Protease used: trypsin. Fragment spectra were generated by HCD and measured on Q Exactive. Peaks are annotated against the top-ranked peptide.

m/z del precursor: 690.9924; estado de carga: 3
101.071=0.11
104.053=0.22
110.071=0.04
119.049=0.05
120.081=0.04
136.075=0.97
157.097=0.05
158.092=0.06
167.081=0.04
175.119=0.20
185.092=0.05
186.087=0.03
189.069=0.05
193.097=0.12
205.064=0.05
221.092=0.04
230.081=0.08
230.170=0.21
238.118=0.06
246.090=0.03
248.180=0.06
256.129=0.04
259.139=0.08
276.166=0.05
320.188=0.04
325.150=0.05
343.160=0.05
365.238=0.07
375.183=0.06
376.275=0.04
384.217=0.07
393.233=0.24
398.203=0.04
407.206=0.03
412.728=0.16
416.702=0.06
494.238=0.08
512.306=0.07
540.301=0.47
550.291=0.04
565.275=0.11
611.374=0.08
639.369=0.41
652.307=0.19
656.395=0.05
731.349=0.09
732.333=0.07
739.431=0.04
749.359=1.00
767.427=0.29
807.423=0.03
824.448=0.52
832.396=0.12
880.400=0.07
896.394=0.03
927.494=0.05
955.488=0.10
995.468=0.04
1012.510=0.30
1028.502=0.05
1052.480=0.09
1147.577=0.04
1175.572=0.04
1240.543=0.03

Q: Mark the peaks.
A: y1 (175.119) | y2 (276.166) | y3 (407.206) | y4 (494.238) | y5 (565.275) | y6 (652.307) | y7 (749.359) | y7²⁺ (375.183) | y8 (896.394) | b1 (393.233) | b2 (540.301) | b3 (639.369) | b4 (767.427) | b5 (824.448) | b6 (955.488) | b7 (1012.510) | b8 (1175.572) | y1-NH3 (158.092) | y2-NH3 (259.139) | y7-H2O (731.349) | y7-NH3 (732.333) | y8-CH4SO (832.396) | y10-CH4SO (1052.480) | y12-CH4SO (1240.543) | b5-NH3 (807.423) | a1 (365.238) | a2 (512.306) | a3 (611.374) | a4 (739.431) | a6 (927.494) | a8 (1147.577) | int. PS-CO (157.097) | int. PS-H2O (167.081) | int. PS (185.092) | int. QG (186.087) | int. GM (189.069) | int. GY-CO (193.097) | int. GY (221.092) | int. PSA-H2O (238.118) | int. GMG (246.090) | int. PSA (256.129) | int. PSAS (343.160) | imm. Q (101.071) | imm. M (104.053) | imm. F (120.081) | imm. Y (136.075) | cleaved tag (230.170)

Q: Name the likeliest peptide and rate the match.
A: (tmt)-YFVQGMGYM(ox)PSASMTR (prob. 0.99)